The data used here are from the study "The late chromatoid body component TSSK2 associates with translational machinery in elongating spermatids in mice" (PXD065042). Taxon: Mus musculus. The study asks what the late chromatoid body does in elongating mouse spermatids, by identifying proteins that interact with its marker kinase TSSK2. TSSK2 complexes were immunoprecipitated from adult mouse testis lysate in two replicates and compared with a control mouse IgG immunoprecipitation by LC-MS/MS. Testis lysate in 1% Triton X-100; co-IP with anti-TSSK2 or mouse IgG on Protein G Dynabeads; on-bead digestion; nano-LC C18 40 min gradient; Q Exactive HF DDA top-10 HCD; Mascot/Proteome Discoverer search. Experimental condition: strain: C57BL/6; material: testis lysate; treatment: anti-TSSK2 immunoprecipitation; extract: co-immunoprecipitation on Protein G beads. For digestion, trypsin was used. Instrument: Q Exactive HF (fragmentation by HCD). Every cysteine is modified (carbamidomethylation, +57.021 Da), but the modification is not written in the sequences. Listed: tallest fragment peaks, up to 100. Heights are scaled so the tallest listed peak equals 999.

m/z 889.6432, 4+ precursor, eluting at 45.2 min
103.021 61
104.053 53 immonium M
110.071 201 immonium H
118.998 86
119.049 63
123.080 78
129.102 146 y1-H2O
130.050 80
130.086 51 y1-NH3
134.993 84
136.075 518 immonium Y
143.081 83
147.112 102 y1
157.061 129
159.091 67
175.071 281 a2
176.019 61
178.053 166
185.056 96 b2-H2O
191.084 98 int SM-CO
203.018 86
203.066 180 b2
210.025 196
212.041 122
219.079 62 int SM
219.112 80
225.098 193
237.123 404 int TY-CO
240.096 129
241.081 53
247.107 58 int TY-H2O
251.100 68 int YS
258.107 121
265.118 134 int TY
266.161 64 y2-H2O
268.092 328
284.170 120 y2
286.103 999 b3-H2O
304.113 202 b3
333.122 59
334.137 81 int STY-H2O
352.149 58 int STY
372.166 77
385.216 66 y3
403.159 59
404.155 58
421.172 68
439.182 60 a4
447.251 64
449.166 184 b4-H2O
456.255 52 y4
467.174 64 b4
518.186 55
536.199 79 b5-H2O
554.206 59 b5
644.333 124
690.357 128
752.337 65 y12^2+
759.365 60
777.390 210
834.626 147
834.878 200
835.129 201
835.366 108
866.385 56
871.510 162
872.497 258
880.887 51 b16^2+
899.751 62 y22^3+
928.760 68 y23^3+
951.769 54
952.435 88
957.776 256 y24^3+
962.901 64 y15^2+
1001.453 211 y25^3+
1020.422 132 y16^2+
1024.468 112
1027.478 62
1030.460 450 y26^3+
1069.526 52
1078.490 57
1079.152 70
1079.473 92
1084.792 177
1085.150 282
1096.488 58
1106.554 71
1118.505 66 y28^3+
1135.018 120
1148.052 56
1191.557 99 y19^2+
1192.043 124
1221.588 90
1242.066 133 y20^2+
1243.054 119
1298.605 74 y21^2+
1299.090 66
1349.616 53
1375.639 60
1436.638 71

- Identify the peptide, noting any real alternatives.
  DSTYSMSSTLTLTKDEYERHNSYTCEATHK
Certainty: 90%
Alternatives: none found

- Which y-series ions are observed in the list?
  y1, y2, y3, y4, y12, y15, y16, y19, y20, y21, y22, y23, y24, y25, y26 and y28.

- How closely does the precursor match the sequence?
  Theory gives m/z 889.6464; the error is then -3.6 ppm.

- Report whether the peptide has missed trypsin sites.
  Missed sites: 2, after K14 and R19.

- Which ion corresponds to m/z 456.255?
  You are looking at y4 at m/z 456.255, which corresponds to the last 4 residues (ATHK), charge 1+.